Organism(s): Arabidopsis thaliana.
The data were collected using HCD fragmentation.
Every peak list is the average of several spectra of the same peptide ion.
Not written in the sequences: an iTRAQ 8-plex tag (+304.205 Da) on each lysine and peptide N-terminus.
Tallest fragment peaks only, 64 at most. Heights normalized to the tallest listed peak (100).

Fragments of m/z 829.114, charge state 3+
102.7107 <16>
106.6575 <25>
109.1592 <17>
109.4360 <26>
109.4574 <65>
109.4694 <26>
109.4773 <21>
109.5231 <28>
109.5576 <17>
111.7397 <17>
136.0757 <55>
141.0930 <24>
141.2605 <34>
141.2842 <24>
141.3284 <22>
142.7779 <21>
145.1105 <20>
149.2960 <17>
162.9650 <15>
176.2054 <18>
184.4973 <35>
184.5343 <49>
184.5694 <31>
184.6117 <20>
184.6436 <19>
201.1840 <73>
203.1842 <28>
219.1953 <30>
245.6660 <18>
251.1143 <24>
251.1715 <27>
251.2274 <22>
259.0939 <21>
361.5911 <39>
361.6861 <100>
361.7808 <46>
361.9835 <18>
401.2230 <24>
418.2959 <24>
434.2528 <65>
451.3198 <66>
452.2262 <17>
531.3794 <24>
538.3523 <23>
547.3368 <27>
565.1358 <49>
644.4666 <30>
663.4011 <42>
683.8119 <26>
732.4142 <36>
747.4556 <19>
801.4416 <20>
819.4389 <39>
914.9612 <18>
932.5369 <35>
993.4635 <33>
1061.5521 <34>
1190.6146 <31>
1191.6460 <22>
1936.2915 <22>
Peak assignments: 451.3198 [y1 +K], 663.4011 [y3 +PD], 434.2528 [b1 +E], 547.3368 [b2 +I], 732.4142 [b4 +GQ], 819.4389 [b5 +S], 932.5369 [b6 +L], 1061.5521 [b7 +E], 1190.6146 [b8 +E], 801.4416 [b5-H2O]
Hits:
  EIGQSLEEFLAQ(+0.98)ATPDK	99%
Modifications: deamidation on Q12; Protein match: Sedoheptulose-1,7-bisphosphatase, chloroplastic (At3g55800, P46283); Location: 75-91; Organism: Arabidopsis thaliana; Residues the ladder does not order: G3-Q4, F9-T14, P15-D16